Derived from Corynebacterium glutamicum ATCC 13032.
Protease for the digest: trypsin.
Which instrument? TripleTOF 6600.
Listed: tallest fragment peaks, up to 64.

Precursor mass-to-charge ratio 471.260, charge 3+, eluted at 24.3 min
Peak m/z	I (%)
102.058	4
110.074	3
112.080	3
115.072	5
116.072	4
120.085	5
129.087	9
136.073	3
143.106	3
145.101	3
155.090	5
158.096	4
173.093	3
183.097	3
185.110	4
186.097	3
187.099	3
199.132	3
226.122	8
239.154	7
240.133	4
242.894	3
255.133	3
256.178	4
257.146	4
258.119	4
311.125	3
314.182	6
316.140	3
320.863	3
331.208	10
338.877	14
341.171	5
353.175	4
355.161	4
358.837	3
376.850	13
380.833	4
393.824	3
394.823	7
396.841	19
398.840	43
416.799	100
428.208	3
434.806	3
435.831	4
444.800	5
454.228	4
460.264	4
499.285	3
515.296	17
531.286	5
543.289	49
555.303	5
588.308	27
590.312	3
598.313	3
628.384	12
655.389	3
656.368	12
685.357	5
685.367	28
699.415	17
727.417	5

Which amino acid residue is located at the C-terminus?
R, arginine.

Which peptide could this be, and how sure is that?
VRTGEIAPGAEVGR (confidence 0.99)

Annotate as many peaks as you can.
239.154: b2-NH3; 256.178: b2; 257.146: y5-H2O^2; 314.182: y3-NH3; 331.208: y3; 355.161: PGAE internal; 454.228: PGAEV internal; 515.296: a5; 531.286: y5; 543.289: b5; 588.308: y6; 656.368: b6; 685.367: y7; 699.415: a7; 727.417: b7

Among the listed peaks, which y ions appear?
y3, y5, y6 and y7.